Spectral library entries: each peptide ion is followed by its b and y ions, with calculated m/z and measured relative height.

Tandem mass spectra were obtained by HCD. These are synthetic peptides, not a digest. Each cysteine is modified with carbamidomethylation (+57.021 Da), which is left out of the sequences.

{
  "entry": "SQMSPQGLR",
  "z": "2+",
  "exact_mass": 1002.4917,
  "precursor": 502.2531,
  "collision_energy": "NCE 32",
  "mz": [175.119,216.098,285.672,288.203,329.188,345.224,347.138,394.708,434.170,473.283,570.336,657.368,788.408,829.387,916.467],
  "intensity": [14,91,9,2,2,6,9,1,3,5,67,63,100,2,1],
  "label": ["y1","b2","y5²⁺","y2","y6²⁺","y3","b3","y7²⁺","b4","y4","y5","y6","y7","b8","y8"]
}

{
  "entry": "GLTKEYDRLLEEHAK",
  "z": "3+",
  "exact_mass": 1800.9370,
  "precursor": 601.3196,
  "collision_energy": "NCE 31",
  "mz": [147.113,171.113,218.150,272.160,355.209,484.251,498.285,613.294,637.330,659.854,701.852,724.375,726.378,765.899,792.904,816.423,828.423,839.462],
  "intensity": [47,36,31,14,16,10,22,6,38,9,97,30,6,58,30,100,22,5],
  "label": ["y1","b2","y2","b3","y3","y4","y8²⁺","y5","y10²⁺","b11²⁺","y11²⁺","b12²⁺","y6","y12²⁺","b13²⁺","y13²⁺","b14²⁺","y7"]
}

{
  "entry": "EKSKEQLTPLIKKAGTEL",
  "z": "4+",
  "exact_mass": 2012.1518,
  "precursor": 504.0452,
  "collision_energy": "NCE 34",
  "mz": [132.102,173.092,244.129,258.145,261.145,345.177,362.192,373.724,422.232,430.266,472.756,521.282,535.334,557.001,577.824,585.858,586.012,618.346,628.026,628.710,634.366,642.400,706.430,746.441,762.461,770.951,843.457,859.525,944.505,972.609,1069.662],
  "intensity": [100,3,4,4,4,7,5,5,3,5,12,8,26,2,3,11,15,22,4,3,4,6,4,34,3,6,4,13,3,3,7],
  "label": ["y1","b3²⁺","b6³⁺","b2","y2","b3","y3","y7²⁺","b7²⁺","y8²⁺","b8²⁺","b9²⁺","y10²⁺","y15³⁺","b10²⁺","y11²⁺","y16³⁺","y6","b17³⁺","y17³⁺","b11²⁺","y12²⁺","y13²⁺","y7","b13²⁺","y14²⁺","b7","y8","b8","y9","y10"]
}

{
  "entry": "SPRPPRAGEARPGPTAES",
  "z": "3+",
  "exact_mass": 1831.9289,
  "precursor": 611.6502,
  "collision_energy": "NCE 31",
  "mz": [106.050,185.092,235.092,341.193,346.204,381.722,410.233,438.246,474.754,588.323,658.304,746.879,1071.506,1142.544],
  "intensity": [17,5,7,24,44,6,2,4,53,34,20,100,5,11],
  "label": ["y1","b2","y2","b3","b6²⁺","b7²⁺","b8²⁺","b4","b9²⁺","b11²⁺","y7","y15²⁺","y11","y12"]
}

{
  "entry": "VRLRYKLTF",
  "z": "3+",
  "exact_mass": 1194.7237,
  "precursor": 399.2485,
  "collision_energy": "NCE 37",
  "mz": [166.086,256.177,263.185,267.134,344.716,408.764,465.306,515.830,688.425,816.520],
  "intensity": [92,8,23,11,9,100,8,4,24,5],
  "label": ["y1","b2","b4²⁺","y2","b5²⁺","b6²⁺","b7²⁺","b8²⁺","b5","b6"]
}

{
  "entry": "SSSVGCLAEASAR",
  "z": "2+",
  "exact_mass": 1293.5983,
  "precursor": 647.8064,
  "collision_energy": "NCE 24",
  "mz": [175.071,175.119,246.156,262.103,333.188,359.198,361.172,404.225,418.193,439.213,467.724,517.258,533.268,560.774,578.224,604.305,691.308,717.389,762.345,877.420,891.388,934.441,962.425,1033.510,1049.457,1120.542],
  "intensity": [6,3,6,13,10,1,9,17,4,3,3,11,26,21,3,49,4,28,2,25,2,100,1,10,1,6],
  "label": ["b2","y1","y2","b3","y3","y7²⁺","b4","y4","b5","y8²⁺","y9²⁺","y10²⁺","y5","y11²⁺","b6","y6","b7","y7","b8","y8","b9","y9","b10","y10","b11","y11"]
}

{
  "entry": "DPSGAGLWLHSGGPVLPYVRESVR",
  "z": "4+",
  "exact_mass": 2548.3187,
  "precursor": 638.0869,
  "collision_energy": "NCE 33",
  "mz": [175.119,213.087,300.119,357.140,428.178,503.277,551.634,589.328,651.355,657.880,686.391,689.050,708.057,714.902,731.736,750.743,758.418,779.754,826.947,883.489,897.446,976.529],
  "intensity": [21,34,14,9,9,18,48,19,47,16,18,9,53,58,29,64,100,96,90,37,8,18],
  "label": ["y1","b2","b3","b4","b5","y8²⁺","y15³⁺","y16³⁺","y17³⁺","y11²⁺","y12²⁺","y18³⁺","y19³⁺","y13²⁺","y20³⁺","y21³⁺","y14²⁺","y22³⁺","y15²⁺","y16²⁺","b9","y17²⁺"]
}

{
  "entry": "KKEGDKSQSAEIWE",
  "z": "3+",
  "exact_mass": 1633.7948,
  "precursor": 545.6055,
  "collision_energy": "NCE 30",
  "mz": [129.102,148.060,257.197,334.140,386.240,447.224,451.241,494.757,530.275,558.288,594.796,651.338,686.383,744.378,773.415,901.474,988.506,1059.543,1188.585,1301.670],
  "intensity": [19,72,3,23,2,1,1,2,7,4,54,100,3,29,1,2,1,1,3,2],
  "label": ["b2²⁺","y1","b2","y2","b3","y3","b8²⁺","b9²⁺","b10²⁺","b5","b11²⁺","b12²⁺","b6","b13²⁺","b7","b8","b9","b10","b11","b12"]
}

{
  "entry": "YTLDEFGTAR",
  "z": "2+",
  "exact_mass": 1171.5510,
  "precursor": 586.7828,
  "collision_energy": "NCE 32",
  "mz": [175.119,246.156,265.118,276.150,347.204,404.225,454.727,493.229,551.294,622.272,680.336,795.363,908.447,1009.495],
  "intensity": [12,5,39,1,5,35,1,4,51,1,54,91,100,28],
  "label": ["y1","y2","b2","y5²⁺","y3","y4","y8²⁺","b4","y5","b5","y6","y7","y8","y9"]
}

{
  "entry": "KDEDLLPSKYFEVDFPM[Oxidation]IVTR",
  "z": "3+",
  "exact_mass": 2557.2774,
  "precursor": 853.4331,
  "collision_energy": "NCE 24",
  "mz": [175.119,244.129,276.167,366.707,373.172,375.235,440.241,488.199,488.319,513.777,547.289,595.309,601.283,635.354,668.843,685.345,714.367,732.407,733.364,766.876,782.898,811.420,830.924,840.412,874.440,879.476,898.452,913.946,922.966,962.472,979.508,994.503,1026.547,1036.050,1092.532,1093.564,1093.571,1142.066,1158.085,1215.599,1222.614,1369.682],
  "intensity": [7,10,9,24,6,8,10,17,3,2,2,16,20,4,17,2,100,75,31,3,30,3,5,55,3,38,6,32,58,1,14,44,6,10,2,27,27,2,5,15,12,3],
  "label": ["y1","b2","y2","y6²⁺","b3","y3","y7²⁺","b4","y4","b9²⁺","y9²⁺","b10²⁺","b5","y5","b11²⁺","y11²⁺","b6","y6","b12²⁺","y12²⁺","b13²⁺","b7","y13²⁺","b14²⁺","y14²⁺","y7","b8","b15²⁺","y15²⁺","b16²⁺","y16²⁺","y8","b9","y17²⁺","b18²⁺","y18²⁺","y9","b19²⁺","y19²⁺","y20²⁺","y10","y11"]
}

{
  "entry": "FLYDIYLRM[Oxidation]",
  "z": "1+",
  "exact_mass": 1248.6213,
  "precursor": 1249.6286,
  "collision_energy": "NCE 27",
  "mz": [261.160,539.250,652.334,711.386,815.397,826.413,928.482,1084.583],
  "intensity": [4,19,20,100,26,5,14,61],
  "label": ["b2","b4","b5","y5","b6","y6","b7","b8"]
}